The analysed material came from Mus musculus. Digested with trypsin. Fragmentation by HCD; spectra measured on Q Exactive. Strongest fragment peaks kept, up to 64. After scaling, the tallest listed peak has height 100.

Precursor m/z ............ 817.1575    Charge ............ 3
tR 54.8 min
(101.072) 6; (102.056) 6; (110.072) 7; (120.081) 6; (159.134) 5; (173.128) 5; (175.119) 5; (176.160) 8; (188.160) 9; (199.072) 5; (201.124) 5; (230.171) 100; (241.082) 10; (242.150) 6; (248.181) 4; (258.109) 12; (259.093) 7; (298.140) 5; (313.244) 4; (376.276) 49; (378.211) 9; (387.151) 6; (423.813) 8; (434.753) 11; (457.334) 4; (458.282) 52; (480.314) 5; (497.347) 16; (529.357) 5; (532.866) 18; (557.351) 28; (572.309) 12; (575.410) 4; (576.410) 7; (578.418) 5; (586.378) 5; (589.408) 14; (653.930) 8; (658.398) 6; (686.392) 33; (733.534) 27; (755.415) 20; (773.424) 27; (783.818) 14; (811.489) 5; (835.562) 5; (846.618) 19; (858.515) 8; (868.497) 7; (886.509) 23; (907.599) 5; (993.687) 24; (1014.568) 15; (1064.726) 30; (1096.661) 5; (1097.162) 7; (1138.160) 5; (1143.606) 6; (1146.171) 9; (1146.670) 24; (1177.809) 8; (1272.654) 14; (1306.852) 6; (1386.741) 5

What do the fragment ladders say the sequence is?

Neutral precursor mass: 2448.451 Da, from m/z 817.1575 at charge 3+.

Starting from water plus a proton (19.018), the y series reads from the C-terminus:
y1 376.276: +357.258 = K(+229.16)
y2 733.534: +357.258 = K(+229.16)
y3 846.618: +113.084 = L/I
y4 993.687: +147.069 = F
y5 1064.726: +71.039 = A
y6 1177.809: +113.083 = L/I
y7 1306.852: +129.043 = E
How far from the last y ion to MH+? 1142.61 = an unread stretch

b series, N-terminal residue first, counted from a proton (1.007):
b ion 458.282: +457.275 = maybe D + L/I, or E + V, or M + P, after taking off the terminal +229.16; order not shown
b ion 557.351: +99.069 = V
b ion 686.392: +129.041 = E
b ion 773.424: +87.032 = S
b ion 886.509: +113.085 = L/I
b ion 1014.568: +128.059 = Q
b ion 1143.606: +129.038 = E
b ion 1272.654: +129.048 = E

That gives [457.275]VESLQEELAFLK[TMT6plex]K[TMT6plex]; these steps do not settle the rest. Any L could be I.

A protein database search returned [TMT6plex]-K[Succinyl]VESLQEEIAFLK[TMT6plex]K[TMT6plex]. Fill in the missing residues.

The gap of 457.275 is [TMT6plex]-K[Succinyl], calculated 457.274.
Peptide mass: 2448.445 Da (calculated).

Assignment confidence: strong
Marked peaks: 376.28 [y1] | 733.53 [y2] | 846.62 [y3] | 423.81 [y3^2+] | 993.69 [y4] | 497.35 [y4^2+] | 1064.73 [y5] | 532.87 [y5^2+] | 1177.81 [y6] | 589.41 [y6^2+] | 1306.85 [y7] | 653.93 [y7^2+] | 458.28 [b1] | 557.35 [b2] | 686.39 [b3] | 773.42 [b4] | 886.51 [b5] | 1014.57 [b6] | 1143.61 [b7] | 572.31 [b7^2+] | 1272.65 [b8] | 755.42 [b4-18] | 378.21 [b4-18^2+] | 868.50 [b5-18] | 434.75 [b5-18^2+] | 529.36 [a2] | 658.40 [a3] | 858.52 [a5] | 173.13 [int. SL-28] | 201.12 [int. SL] | 241.08 [int. EE-18] | 242.15 [int. LQ] | 258.11 [int. QE] | 259.09 [int. EE] | 387.15 [int. QEE] | 101.07 [Q immonium] | 102.06 [E immonium] | 120.08 [F immonium] | 230.17 [whole tag]